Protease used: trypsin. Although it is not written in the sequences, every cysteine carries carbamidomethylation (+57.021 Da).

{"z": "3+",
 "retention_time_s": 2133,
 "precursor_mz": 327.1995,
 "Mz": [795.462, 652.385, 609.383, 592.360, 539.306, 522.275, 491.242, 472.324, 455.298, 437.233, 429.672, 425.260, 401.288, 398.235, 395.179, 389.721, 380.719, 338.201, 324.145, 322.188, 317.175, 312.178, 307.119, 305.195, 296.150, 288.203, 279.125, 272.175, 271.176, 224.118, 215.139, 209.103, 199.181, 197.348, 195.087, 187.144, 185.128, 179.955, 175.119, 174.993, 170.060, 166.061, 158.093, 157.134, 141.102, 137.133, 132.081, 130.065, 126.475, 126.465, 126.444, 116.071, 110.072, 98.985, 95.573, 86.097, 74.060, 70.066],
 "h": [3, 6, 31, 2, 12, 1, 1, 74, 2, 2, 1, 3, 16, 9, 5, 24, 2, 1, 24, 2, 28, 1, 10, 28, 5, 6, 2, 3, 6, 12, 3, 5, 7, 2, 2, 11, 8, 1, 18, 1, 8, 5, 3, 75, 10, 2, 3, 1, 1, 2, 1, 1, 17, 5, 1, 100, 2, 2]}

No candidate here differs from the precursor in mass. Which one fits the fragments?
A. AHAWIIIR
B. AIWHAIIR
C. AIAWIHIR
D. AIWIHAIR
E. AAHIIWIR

B
Matched ions (b and y): 4 for A, 9 for B, 6 for C, 7 for D and 2 for E.

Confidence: firm, 99%
Fragment ions: 86.10 is imm(L/I), 110.07 is imm(H), 157.13 is a2, 158.09 is y1-NH3, 175.12 is y1, 185.13 is b2, 209.10 is int HA, 271.18 is y2-NH3, 288.20 is y2, 296.15 is int WH-CO, 305.20 is y5²⁺, 322.19 is int HAI, 324.15 is int WH, 389.72 is y6-NH3²⁺, 398.24 is y6²⁺, 401.29 is y3, 437.23 is int IWH, 455.30 is y4-NH3, 472.32 is y4, 592.36 is y5-NH3, 609.38 is y5, 795.46 is y6